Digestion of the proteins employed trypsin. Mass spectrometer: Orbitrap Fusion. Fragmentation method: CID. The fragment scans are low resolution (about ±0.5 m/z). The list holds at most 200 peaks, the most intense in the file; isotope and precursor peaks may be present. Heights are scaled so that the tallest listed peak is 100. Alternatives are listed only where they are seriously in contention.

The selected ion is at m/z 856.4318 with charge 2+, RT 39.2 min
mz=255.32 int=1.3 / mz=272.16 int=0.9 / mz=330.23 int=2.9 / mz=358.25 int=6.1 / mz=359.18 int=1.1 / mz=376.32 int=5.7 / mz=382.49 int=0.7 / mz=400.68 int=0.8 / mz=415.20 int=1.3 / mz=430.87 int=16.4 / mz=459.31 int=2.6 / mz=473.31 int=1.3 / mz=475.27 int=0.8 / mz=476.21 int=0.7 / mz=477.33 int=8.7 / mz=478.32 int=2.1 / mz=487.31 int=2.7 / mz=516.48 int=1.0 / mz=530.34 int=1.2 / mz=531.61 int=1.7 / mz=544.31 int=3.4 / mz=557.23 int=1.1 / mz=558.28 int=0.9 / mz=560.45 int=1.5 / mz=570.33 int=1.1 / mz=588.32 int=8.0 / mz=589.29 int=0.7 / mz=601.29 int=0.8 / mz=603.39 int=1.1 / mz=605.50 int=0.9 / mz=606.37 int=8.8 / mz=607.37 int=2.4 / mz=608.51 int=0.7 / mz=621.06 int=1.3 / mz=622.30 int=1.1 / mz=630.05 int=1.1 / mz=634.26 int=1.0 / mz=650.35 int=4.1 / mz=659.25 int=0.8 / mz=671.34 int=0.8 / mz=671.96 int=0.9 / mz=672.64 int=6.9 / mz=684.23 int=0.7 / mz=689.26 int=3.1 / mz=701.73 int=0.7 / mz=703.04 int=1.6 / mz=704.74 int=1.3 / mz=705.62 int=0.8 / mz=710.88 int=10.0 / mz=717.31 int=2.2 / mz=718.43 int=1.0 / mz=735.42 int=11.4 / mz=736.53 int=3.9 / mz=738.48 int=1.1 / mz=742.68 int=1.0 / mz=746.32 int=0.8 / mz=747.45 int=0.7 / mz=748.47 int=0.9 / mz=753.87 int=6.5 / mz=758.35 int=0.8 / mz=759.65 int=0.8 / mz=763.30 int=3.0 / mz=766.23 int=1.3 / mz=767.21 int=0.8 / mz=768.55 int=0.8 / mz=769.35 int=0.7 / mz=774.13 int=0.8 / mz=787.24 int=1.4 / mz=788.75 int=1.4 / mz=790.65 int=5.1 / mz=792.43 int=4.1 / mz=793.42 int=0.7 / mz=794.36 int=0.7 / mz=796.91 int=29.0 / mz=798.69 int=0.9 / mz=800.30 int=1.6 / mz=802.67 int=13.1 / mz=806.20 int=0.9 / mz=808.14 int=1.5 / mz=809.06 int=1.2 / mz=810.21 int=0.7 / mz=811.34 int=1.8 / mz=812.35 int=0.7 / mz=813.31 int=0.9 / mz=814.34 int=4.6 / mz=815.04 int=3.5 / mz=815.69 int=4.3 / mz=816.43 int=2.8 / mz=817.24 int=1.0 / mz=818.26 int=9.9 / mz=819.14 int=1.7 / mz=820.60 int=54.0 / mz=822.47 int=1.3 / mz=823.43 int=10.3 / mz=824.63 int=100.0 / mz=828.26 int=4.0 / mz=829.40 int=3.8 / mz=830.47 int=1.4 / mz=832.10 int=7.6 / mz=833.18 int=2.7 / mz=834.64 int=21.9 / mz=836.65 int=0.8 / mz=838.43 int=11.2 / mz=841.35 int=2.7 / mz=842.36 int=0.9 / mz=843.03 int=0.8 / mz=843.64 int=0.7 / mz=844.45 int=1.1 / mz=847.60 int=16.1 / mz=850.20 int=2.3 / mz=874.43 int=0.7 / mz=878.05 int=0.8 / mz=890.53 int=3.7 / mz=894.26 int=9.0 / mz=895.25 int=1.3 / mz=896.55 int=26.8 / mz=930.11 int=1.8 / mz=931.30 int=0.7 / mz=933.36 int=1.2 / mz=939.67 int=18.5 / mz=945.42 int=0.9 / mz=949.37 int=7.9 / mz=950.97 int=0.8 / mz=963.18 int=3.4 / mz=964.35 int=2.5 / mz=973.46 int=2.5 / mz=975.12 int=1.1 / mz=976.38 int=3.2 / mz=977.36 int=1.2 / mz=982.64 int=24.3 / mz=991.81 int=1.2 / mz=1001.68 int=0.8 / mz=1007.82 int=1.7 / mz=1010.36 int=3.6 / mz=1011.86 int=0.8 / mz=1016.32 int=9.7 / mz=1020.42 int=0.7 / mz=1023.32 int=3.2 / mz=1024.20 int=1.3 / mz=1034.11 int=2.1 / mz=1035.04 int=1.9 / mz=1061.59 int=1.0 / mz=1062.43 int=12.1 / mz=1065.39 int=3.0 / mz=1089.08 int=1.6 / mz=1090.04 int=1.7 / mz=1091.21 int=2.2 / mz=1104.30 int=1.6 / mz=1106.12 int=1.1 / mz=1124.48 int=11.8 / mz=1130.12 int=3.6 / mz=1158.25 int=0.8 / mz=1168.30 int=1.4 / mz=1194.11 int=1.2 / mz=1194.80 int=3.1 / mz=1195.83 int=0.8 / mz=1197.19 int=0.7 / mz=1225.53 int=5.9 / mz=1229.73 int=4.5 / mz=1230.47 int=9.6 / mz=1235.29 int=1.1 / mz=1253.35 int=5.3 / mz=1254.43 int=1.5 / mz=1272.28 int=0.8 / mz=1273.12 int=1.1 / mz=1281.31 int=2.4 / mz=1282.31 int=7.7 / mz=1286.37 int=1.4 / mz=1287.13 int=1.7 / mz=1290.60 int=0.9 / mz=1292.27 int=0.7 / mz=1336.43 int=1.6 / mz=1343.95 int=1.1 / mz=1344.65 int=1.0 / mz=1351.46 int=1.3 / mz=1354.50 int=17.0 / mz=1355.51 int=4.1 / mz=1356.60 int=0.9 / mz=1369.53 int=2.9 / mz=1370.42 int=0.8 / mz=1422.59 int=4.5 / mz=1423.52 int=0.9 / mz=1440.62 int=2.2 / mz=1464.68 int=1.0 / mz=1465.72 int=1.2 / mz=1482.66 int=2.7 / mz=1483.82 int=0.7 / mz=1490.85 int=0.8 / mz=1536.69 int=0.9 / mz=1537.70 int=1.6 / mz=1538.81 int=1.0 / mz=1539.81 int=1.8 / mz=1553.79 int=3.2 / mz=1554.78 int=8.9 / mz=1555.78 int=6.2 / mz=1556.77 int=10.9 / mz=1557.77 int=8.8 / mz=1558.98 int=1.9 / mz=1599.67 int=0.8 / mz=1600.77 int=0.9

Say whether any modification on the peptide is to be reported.
Yes, report a TMT 6/10/11-plex tag on the N-terminus.

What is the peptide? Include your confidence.
[TMT6plex]-QTETEMLYGSAPR (prob. 99%)

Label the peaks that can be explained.
330.23 [a1] | 358.25 [b1] | 359.18 [b1 13C] | 459.31 [b2] | 588.32 [b3] | 589.29 [b3 13C] | 650.35 [y6] | 689.26 [b4] | 763.30 [y7] | 818.26 [b5] | 819.14 [b5 13C] | 847.60 [p-H2O++] | 894.26 [y8] | 895.25 [y8 13C] | 949.37 [b6] | 1023.32 [y9] | 1024.20 [y9 13C] | 1062.43 [b7] | 1124.48 [y10] | 1225.53 [b8] | 1354.50 [y12] | 1355.51 [y12 13C] | 1369.53 [b10] | 1370.42 [b10 13C] | 1422.59 [b11-H2O] | 1440.62 [b11]

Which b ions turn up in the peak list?
b1, b2, b3, b4, b5, b6, b7, b8, b10 and b11.

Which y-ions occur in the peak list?
y6, y7, y8, y9, y10 and y12.

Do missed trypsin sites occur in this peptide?
Count: 0.